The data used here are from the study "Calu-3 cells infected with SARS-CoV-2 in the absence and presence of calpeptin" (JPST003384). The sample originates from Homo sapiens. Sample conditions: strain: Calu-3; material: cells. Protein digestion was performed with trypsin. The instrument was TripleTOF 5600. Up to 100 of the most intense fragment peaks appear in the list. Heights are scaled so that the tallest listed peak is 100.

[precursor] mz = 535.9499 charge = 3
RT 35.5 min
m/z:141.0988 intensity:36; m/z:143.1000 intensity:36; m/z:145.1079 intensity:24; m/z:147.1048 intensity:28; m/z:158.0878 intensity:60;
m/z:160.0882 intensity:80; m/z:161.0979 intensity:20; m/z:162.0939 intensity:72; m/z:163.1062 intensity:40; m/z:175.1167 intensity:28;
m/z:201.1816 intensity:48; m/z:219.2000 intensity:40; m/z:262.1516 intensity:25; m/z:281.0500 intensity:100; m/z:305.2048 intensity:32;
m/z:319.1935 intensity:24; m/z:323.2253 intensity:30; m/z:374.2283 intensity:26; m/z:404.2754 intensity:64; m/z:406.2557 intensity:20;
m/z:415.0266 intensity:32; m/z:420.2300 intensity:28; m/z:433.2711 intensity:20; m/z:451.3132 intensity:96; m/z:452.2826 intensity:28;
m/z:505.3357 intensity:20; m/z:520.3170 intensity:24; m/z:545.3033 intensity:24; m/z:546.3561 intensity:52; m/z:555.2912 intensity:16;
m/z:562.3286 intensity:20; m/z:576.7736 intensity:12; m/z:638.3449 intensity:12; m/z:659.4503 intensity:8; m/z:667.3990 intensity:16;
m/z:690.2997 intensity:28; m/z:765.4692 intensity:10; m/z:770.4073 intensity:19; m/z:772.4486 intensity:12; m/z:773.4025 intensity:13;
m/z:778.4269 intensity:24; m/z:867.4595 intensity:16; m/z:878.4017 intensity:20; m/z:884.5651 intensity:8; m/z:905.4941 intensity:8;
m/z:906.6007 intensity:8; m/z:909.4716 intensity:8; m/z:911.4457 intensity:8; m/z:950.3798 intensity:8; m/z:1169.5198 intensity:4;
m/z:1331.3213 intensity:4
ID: [+304.2054]-QLLEQPESDSR, probability 0.90
Chemical formula: C60[13C]7H112N19[15N]O25
Calculated mass: 1604.8313 Da
Mass error: -2.1 ppm
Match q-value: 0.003
Protein: Utrophin (UTRN, P46939)
Location: 3351-3361
Neutral mass: 1604.828 Da
Annotation:
175.1167 y1
262.1516 y2
433.2711 b1
546.3561 b2
659.4503 b3
690.2997 y6